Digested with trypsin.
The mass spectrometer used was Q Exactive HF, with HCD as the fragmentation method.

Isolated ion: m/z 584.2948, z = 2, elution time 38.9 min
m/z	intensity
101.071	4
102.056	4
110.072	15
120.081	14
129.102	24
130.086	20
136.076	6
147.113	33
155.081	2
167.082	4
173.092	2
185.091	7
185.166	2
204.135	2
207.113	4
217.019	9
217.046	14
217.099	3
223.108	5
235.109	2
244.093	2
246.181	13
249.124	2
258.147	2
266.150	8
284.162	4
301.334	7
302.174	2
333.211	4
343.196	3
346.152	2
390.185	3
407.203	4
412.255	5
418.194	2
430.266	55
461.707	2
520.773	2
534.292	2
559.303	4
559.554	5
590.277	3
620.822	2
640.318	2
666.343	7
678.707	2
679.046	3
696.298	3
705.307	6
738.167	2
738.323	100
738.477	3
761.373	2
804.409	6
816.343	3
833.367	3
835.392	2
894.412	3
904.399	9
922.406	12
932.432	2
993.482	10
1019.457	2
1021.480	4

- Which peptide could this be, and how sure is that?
  SYRLCDPSVK
Match confidence: 0.99

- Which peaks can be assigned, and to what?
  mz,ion
738.323,b6
430.266,y4
147.113,y1
129.102,y1-18
130.086,y1-17
246.181,y2
922.406,b8
993.482,a9
904.399,b8-18
266.150,int(PSV-18)
185.091,int(PS)
136.076,immonium Y
412.255,y4-18
223.108,a2
284.162,int(PSV)
167.082,int(PS-18)
333.211,y3
1021.480,b9
407.203,b3
894.412,a8
217.099,int(LC)
418.194,b7^2
461.707,b8^2
Likely co-fragmented peptide: FSVQDAENEK, 2+, precursor 583.77. Ions: b2 235.109, y5 590.277, y6 705.307, y7 833.367, y8 932.432, y9 1019.457